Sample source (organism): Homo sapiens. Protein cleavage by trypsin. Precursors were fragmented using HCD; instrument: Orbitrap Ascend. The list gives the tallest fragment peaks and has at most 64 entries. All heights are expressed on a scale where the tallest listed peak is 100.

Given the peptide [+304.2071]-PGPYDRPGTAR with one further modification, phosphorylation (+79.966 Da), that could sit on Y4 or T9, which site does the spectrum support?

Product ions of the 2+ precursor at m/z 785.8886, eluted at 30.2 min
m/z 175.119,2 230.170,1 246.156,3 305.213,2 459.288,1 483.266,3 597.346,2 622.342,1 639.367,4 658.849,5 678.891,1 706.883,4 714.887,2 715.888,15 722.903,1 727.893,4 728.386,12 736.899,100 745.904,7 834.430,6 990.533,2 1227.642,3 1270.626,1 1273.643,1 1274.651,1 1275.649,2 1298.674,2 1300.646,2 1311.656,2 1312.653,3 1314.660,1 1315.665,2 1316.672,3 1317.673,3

The answer is T9, corresponding to [+304.2071]-PGPYDRPGT[+79.9663]AR. The assignment to T9 agrees with b5 at 834.430 and b6 at 990.533, while the assignment to Y4 does not.

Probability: 0.99
Annotated peaks: 175.119: y1; 246.156: y2; 305.213: intact tag; 459.288: b2; 483.266: y5-H3PO4; 639.367: y6-H3PO4; 736.899: precursor-H3PO4++; 834.430: b5; 990.533: b6; 1227.642: b9-H3PO4; 1298.674: b10-H3PO4